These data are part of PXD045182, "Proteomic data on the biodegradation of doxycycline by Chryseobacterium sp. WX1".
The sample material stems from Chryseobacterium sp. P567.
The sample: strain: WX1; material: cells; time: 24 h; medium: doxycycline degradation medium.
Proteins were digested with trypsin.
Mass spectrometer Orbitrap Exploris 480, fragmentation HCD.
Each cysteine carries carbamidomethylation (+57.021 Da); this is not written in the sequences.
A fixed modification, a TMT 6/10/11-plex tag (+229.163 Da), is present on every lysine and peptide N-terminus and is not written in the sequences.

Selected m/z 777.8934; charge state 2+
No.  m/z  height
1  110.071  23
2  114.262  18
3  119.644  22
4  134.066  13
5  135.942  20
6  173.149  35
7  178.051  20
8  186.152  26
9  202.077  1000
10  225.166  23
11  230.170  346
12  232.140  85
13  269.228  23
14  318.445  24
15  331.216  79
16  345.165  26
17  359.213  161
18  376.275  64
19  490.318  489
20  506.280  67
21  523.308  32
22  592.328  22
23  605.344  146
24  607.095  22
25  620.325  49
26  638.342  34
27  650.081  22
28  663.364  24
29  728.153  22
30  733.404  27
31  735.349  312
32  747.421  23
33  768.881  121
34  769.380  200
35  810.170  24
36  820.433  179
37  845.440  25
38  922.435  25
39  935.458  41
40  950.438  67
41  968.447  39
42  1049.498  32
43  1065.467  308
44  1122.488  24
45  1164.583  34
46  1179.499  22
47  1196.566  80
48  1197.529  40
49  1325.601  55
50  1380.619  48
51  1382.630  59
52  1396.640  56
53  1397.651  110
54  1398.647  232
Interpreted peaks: 376.275 y1, 490.318 y3, 605.344 y4, 733.404 y5, 820.433 y6, 935.458 y7, 1049.498 y8, 1196.566 y9, 359.213 b1, 506.280 b2, 620.325 b3, 735.349 b4, 950.438 b6, 1065.467 b7, 1122.488 b8, 1179.499 b9, 331.216 a1, 592.328 a3, 768.881 prec-H2O^2+, 769.380 prec-NH3^2+, 230.170 cleaved tag
Likeliest peptide: EFNDSQN(+0.98)GGK, very high
Elemental formula: C60[13C]8H105N15[15N]2O24 | Cleavages seen: 9 of 9 | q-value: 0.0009 | Observed mass: 1553.772 Da | Stretches of unproven order: none